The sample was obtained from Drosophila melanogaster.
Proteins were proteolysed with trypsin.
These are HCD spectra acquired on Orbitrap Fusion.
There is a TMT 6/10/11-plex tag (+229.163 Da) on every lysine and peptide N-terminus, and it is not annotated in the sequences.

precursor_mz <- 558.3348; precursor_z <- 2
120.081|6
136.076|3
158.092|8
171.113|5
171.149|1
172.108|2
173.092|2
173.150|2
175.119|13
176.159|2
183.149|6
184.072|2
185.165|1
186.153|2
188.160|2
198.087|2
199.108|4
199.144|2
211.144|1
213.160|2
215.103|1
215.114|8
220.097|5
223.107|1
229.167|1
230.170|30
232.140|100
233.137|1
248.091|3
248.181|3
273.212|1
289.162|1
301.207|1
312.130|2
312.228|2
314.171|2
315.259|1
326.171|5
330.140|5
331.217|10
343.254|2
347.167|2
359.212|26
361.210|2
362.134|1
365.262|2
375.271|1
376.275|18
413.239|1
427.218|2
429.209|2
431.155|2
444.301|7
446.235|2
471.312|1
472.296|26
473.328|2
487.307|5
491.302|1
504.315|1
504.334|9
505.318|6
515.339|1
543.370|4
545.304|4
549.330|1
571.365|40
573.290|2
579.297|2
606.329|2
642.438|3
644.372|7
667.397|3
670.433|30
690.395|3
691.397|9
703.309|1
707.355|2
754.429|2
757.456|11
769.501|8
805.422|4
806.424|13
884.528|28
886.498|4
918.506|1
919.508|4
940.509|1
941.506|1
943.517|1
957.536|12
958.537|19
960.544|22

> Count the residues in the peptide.
8 residues in total.

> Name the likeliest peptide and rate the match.
EIVVVDGR
Match confidence: very high, 99%

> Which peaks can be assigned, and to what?
232.14 is y(2); 571.37 is b(3); 670.43 is b(4); 230.17 is cleaved tag; 884.53 is b(6); 472.30 is b(2); 359.21 is b(1); 175.12 is y(1); 757.46 is y(7); 331.22 is a(1); 215.11 is y(2)-NH3; 158.09 is y(1)-NH3; 769.50 is b(5); 644.37 is y(6); 444.30 is a(2); 330.14 is y(3)-NH3; 545.30 is y(5); 543.37 is a(3); 642.44 is a(4); 347.17 is y(3); 446.24 is y(4); 213.16 is internal IV; 429.21 is y(4)-NH3; 314.17 is internal VVD; 199.14 is internal VV; 312.23 is internal IVV; 171.15 is internal VV-CO; 549.33 is p-H2O++; 185.17 is internal IV-CO; 413.24 is internal VVVD; 215.10 is internal VD

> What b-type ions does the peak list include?
b1, b2, b3, b4, b5 and b6.

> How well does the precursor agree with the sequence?
Calculated m/z 558.3347 implies an error of +0.1 ppm.